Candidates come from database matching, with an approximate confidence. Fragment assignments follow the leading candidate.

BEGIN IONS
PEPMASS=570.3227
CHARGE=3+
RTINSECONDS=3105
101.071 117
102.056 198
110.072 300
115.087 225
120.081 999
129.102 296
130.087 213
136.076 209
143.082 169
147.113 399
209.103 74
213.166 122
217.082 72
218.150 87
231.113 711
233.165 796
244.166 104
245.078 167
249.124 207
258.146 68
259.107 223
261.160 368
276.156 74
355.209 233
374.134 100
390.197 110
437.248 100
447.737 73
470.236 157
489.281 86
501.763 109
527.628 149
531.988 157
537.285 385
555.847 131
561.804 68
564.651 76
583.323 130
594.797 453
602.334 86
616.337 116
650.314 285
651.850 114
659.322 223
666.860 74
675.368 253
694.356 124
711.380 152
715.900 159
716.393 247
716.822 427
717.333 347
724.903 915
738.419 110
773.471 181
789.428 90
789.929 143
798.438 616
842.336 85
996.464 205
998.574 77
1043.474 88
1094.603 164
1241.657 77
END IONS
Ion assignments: 101.071 -> Imm-Q | 110.072 -> Imm-H | 120.081 -> Imm-F | 129.102 -> y1-H2O | 130.087 -> y1-NH3 | 147.113 -> y1 | 209.103 -> int(HA) | 218.150 -> y2 | 233.165 -> a2 | 261.160 -> b2 | 355.209 -> y3 | 470.236 -> y4 | 564.651 -> parent-NH3(3+) | 583.323 -> y5 | 666.860 -> y12-NH3(2+) | 675.368 -> y12(2+) | 694.356 -> y6-NH3 | 711.380 -> y6 | 715.900 -> y13-H2O(2+) | 716.393 -> y13-NH3(2+) | 724.903 -> y13(2+) | 773.471 -> b7 | 789.428 -> y14-H2O(2+) | 789.929 -> y14-NH3(2+) | 798.438 -> y14(2+) | 998.574 -> b9
Possible peptides:
1) LFVIRGSPQQIDHAK, probability 0.99
Chemical formula: C77H125N23O21
Theoretical neutral mass: 1707.9420 Da
Explained intensity: 52%
Bond coverage: 10 of 14
Protein: Far upstream element-binding protein 2 (Khsrp, Q3U0V1)
Position in protein: 475-489
Organism: Mus musculus
Observed mass: 1707.946 Da
Stretches of unproven order: I4-S7, P8-Q9

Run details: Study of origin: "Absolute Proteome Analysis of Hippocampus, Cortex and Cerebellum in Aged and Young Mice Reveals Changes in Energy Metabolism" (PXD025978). Organism of origin: Mus musculus. The protease used was trypsin. The instrument was Q Exactive HF, and the fragmentation method was HCD.